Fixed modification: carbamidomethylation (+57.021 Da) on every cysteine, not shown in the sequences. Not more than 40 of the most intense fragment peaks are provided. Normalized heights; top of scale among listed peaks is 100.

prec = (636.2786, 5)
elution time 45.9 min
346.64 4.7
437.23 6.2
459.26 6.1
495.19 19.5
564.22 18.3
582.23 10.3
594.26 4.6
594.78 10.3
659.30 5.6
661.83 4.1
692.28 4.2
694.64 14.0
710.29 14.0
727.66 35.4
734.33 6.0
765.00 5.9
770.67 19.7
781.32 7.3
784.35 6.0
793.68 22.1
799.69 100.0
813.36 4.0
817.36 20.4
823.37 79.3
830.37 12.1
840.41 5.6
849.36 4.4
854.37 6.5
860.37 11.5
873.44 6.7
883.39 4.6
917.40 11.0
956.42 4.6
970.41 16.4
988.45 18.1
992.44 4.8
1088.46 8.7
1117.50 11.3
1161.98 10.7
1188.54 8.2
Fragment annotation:
m/z 459.26: y(4)
m/z 873.44: y(7)
m/z 437.23: y(7)^2+
m/z 1188.54: y(10)
m/z 594.78: y(10)^2+
m/z 659.30: y(11)^2+
m/z 784.35: y(13)^2+
m/z 694.64: y(17)^3+
m/z 727.66: y(18)^3+
m/z 770.67: y(19)^3+
m/z 799.69: y(20)^3+
m/z 823.37: y(21)^3+
m/z 495.19: b(6)
m/z 582.23: b(7)
m/z 710.29: b(8)
m/z 781.32: b(9)
m/z 849.36: b(17)^2+
m/z 564.22: b(7)-H2O
m/z 692.28: b(8)-H2O
m/z 346.64: b(8)-H2O^2+
Potential peptides: {"GHGGDASQASEVNRDESYEAEDEREPSQK": "very high"}
Formula: C126H193N41O56
Error: +1.6 ppm
Cleavages seen: 13 of 28
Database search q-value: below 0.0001
Protein's organism: Toxoplasma gondii

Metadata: The study's record names Homo sapiens and Toxoplasma gondii RH. Sample conditions: strain: RH AP2XII-1 mAID / AP2XI-2 mAID; material: infected human foreskin fibroblast cells; genotype: AP2XII-1 and AP2XI-2 conditional double knockdown (auxin-inducible degron); treatment: indole-3-acetic acid (AP2 depletion); time: 48 h; medium: DMEM with 10% fetal bovine serum. The digestion used trypsin. Data were collected on Q Exactive HF.